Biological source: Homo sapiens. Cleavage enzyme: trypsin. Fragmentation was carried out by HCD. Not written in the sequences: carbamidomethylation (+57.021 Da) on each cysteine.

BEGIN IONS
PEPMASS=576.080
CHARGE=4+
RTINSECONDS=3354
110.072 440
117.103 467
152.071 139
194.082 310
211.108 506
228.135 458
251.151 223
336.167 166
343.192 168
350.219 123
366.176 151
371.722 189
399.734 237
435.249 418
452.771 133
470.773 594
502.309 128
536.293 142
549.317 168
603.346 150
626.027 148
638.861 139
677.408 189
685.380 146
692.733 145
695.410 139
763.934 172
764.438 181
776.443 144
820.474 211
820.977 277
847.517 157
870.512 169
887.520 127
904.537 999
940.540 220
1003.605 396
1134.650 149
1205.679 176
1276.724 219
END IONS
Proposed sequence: VQPTHVIHLAAMVGGLFRNIK [99%]
Intensity explained: 63%; Bond coverage: 12 of 20; Source protein: GDP-L-fucose synthase (GFUS, Q13630); Position in protein: 61-81; Organism: Homo sapiens; Neutral mass: 2300.291 Da
Explained peaks:
677.408,y5
847.517,y7
904.537,y8
452.771,y8 2+
1003.605,y9
502.309,y9 2+
1134.650,y10
1205.679,y11
603.346,y11 2+
1276.724,y12
638.861,y12 2+
695.410,y13 2+
763.934,y14 2+
820.474,y15 2+
626.027,y17 3+
228.135,b2
887.520,y8-NH3
211.108,b2-NH3
251.151,int. IH
336.167,int. PTH
350.219,int. HVI
685.380,int. PTHVIH
110.072,imm(H)
764.438,y14 2+ isotope
820.977,y15 2+ isotope